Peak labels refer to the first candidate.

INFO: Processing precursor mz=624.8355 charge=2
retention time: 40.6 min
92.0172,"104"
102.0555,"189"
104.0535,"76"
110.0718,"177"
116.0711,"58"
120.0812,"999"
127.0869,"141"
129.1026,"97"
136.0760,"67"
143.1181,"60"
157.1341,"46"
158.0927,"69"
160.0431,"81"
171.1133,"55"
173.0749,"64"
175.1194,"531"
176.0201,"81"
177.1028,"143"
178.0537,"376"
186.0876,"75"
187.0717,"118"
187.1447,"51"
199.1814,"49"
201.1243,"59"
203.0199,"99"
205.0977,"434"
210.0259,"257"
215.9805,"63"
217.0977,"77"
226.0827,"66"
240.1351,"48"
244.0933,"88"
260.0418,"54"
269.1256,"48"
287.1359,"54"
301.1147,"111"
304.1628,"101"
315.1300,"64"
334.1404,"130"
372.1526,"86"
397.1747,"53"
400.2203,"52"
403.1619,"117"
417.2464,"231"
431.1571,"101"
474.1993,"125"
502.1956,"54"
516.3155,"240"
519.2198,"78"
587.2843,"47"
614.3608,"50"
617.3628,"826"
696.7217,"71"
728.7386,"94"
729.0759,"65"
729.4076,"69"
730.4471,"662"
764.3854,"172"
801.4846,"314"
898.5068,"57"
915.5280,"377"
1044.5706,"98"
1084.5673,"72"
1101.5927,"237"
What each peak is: 175.12 y1+ +R, 304.16 y2+ +E, 417.25 y3+ +I, 516.32 y4+ +V, 617.36 y5+ +T, 730.45 y6+ +L, 801.48 y7+ +A, 915.53 y8+ +N, 1044.57 y9+ +E, 1101.59 y10+ +G, 205.10 b2+ +FG, 334.14 b3+ +E, 519.22 b5+ +NA, 158.09 y1-NH3+, 287.14 y2-NH3+, 400.22 y3-NH3+, 898.51 y8-NH3+, 1084.57 y10-NH3+, 431.16 b4-NH3+, 502.20 b5-NH3+, 177.10 a2+, 186.09 int(NA), 187.07 int(GE), 201.12 int(TV), 226.08 int(EN-H2O), 244.09 int(EN), 301.11 int(GEN), 315.13 int(ENA), 372.15 int(GENA), 102.06 imm E, 120.08 imm F
Likeliest peptide: FGENALTVIER
P(correct): 0.99
Modified residues: none
Chemical formula: C55H89N15O18
Calculated monoisotopic mass: 1247.6510 Da
Share of listed intensity explained: 68%
Taxon: Candidatus Nitrospira

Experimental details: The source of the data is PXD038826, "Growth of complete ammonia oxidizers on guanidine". Sample species: Candidatus Nitrospira inopinata. Digested with trypsin. Instrument: Q Exactive HF; fragmentation: HCD.